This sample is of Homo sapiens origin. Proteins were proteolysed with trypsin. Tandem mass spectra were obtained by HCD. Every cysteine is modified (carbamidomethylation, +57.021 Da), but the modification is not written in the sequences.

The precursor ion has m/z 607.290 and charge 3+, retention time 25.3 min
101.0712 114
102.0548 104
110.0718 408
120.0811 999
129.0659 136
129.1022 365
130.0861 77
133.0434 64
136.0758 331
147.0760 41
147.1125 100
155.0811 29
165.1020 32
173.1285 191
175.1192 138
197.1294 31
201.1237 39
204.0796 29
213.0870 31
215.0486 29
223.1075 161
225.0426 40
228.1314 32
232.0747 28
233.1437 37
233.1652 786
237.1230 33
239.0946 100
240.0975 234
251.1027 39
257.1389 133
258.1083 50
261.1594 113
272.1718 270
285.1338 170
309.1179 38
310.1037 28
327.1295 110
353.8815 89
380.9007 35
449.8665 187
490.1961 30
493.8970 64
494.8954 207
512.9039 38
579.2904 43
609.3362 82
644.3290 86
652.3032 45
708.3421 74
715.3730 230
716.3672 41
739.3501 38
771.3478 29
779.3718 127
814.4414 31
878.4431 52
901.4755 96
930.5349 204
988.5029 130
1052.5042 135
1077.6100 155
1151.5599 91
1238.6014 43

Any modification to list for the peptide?
The answer is yes: oxidation on M12.

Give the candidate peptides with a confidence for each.
FIEQSYSSVAEM[+15.9949]REK
Conf.: high

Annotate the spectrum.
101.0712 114 imm(Q)
102.0548 104 imm(E)
110.0718 408 unknown
120.0811 999 imm(F)
129.0659 136 unknown
129.1022 365 y1-18
130.0861 77 y1-17
133.0434 64 unknown
136.0758 331 imm(Y)
147.0760 41 unknown
147.1125 100 y1
155.0811 29 unknown
165.1020 32 unknown
173.1285 191 unknown
175.1192 138 unknown
197.1294 31 unknown
201.1237 39 unknown
204.0796 29 unknown
213.0870 31 unknown
215.0486 29 unknown
223.1075 161 unknown
225.0426 40 unknown
228.1314 32 unknown
232.0747 28 unknown
233.1437 37 unknown
233.1652 786 a2
237.1230 33 unknown
239.0946 100 unknown
240.0975 234 unknown
251.1027 39 unknown
257.1389 133 unknown
258.1083 50 unknown
261.1594 113 b2
272.1718 270 unknown
285.1338 170 unknown
309.1179 38 unknown
310.1037 28 unknown
327.1295 110 unknown
353.8815 89 unknown
380.9007 35 unknown
449.8665 187 unknown
490.1961 30 unknown
493.8970 64 unknown
494.8954 207 unknown
512.9039 38 unknown
579.2904 43 y4
609.3362 82 unknown
644.3290 86 unknown
652.3032 45 unknown
708.3421 74 y5
715.3730 230 y6-64
716.3672 41 unknown
739.3501 38 unknown
771.3478 29 y13-18(2+)
779.3718 127 y6
814.4414 31 y7-64
878.4431 52 y7
901.4755 96 y8-64
930.5349 204 unknown
988.5029 130 y9-64
1052.5042 135 y9
1077.6100 155 unknown
1151.5599 91 unknown
1238.6014 43 y11-64

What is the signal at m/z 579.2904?
The signal at m/z 579.2904 is annotated y4: the last 4 residues (MREK), charge 1+.

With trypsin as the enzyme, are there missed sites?
1, on the C-terminal side of R13.

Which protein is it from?
Sodium/potassium-transporting ATPase subunit alpha-4 (ATP1A4, Q13733), residues 467 to 481.